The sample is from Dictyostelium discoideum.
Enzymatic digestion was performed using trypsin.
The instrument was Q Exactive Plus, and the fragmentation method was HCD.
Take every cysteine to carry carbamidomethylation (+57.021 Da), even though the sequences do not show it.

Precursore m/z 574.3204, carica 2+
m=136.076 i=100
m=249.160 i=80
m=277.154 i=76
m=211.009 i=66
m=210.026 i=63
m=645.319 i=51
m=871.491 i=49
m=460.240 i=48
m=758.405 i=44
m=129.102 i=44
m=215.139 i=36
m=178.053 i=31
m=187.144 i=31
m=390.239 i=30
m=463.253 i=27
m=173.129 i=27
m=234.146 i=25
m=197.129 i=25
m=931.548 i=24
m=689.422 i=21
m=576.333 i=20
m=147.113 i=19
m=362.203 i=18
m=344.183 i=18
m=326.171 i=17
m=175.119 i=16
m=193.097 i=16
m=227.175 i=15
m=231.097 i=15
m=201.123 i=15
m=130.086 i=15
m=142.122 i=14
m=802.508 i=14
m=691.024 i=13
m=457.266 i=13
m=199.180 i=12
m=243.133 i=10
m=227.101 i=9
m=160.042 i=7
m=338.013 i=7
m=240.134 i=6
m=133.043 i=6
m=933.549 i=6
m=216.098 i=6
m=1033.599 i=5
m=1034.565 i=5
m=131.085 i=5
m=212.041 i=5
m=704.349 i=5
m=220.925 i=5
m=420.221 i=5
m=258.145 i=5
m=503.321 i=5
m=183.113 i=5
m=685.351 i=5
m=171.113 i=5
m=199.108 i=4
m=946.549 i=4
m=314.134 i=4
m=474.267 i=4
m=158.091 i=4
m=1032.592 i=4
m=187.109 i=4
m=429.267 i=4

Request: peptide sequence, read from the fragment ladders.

The precursor, m/z 574.3204 with charge state 2+, has neutral mass 1146.626 Da.

Reading from the C-terminal end, the y series starts at water plus a proton (19.018):
y1 147.113: +128.095 = K
y2 234.146: +87.033 = S
y4 460.240: +226.094 = tentatively E + P, order unknown
y6 645.319: +185.079 = tentatively A + N, or G + Q, order unknown
y7 758.405: +113.086 = L/I
y8 871.491: +113.086 = L/I
y9 1034.565: +163.074 = Y
End of the y ladder to MH+: 113.07 = L/I

b series (read from the N-terminus; start 1.007, a proton):
b2 277.154: +276.147 = tentatively L/I + Y, order unknown
b3 390.239: +113.085 = L/I
b4 503.321: +113.082 = L/I

That gives LYLL[gap 185.079][gap 226.094]SK; these steps do not settle the rest. L is written for L/I.

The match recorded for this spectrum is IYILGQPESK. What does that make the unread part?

185.079: GQ, 185.080 by calculation
226.094: PE, 226.095 by calculation
Its calculated mass is 1146.628 Da, and the precursor gives 1146.626.

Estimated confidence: 99%
Ions assigned:
| m/z | ion |
|---|---|
| 129.102 | y1-H2O |
| 130.086 | y1-NH3 |
| 136.076 | Y immonium |
| 147.113 | y1 |
| 171.113 | int(LG) |
| 199.108 | int(PE-CO) |
| 199.180 | int(IL-CO) |
| 227.101 | int(PE) |
| 227.175 | int(IL) |
| 234.146 | y2 |
| 249.160 | a2 |
| 277.154 | b2 |
| 314.134 | int(PES) |
| 390.239 | b3 |
| 460.240 | y4 |
| 503.321 | b4 |
| 645.319 | y6 |
| 758.405 | y7 |
| 871.491 | y8 |
| 1034.565 | y9 |